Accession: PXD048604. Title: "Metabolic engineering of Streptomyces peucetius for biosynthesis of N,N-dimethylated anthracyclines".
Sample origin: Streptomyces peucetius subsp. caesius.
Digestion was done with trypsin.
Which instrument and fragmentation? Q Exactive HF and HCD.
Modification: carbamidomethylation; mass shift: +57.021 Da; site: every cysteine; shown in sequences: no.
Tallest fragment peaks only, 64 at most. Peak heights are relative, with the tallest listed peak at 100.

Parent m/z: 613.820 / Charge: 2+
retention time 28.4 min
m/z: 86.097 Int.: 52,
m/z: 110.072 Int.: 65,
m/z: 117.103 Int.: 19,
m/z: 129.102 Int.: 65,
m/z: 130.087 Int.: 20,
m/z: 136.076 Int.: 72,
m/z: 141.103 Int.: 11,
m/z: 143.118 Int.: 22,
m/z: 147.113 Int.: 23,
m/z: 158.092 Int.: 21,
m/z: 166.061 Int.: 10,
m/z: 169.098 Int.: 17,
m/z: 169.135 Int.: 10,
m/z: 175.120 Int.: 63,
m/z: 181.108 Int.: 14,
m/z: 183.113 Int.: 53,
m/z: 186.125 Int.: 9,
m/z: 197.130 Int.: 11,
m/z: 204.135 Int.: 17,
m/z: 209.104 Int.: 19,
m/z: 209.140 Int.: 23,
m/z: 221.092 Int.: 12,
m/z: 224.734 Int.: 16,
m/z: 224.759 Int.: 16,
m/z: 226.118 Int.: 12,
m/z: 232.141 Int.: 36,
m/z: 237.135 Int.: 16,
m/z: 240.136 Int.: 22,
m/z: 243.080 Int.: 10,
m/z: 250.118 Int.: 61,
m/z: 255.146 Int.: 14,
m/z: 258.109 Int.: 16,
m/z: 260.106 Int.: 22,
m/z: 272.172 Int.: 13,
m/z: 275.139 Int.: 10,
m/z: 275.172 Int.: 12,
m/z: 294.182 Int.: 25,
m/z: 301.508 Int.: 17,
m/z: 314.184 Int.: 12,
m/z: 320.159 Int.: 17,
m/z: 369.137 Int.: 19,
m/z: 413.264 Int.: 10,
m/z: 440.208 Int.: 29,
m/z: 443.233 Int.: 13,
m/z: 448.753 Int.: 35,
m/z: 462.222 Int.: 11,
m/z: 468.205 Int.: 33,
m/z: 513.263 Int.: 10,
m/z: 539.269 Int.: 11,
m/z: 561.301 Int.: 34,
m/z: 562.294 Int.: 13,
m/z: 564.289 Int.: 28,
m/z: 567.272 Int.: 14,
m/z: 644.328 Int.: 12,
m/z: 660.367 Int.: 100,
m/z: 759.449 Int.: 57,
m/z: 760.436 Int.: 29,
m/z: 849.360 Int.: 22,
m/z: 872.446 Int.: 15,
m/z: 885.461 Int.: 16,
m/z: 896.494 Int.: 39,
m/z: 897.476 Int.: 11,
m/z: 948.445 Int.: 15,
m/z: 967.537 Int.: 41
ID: VCAHVVSLEGR
Confidence: very strong, 99%
Elemental formula: C51H87N17O16S
Explained intensity: 48%
Cleavages seen: 8 of 10
Identified fragments: y6 at 660.37 | imm. H at 110.07 | y1 at 175.12 | y7 at 759.45 | imm. L/I at 86.10 | y9 at 967.54 | y8 at 896.49 | y2 at 232.14 | y8^2 at 448.75 | y5 at 561.30 | b4 at 468.21 | a4 at 440.21 | y10^2 at 564.29 | internal HV-28 at 209.14 | b2 at 260.11 | y1-17 at 158.09 | internal CAH at 369.14 | internal AH at 209.10 | internal HV at 237.14 | internal AH-28 at 181.11 | b5 at 567.27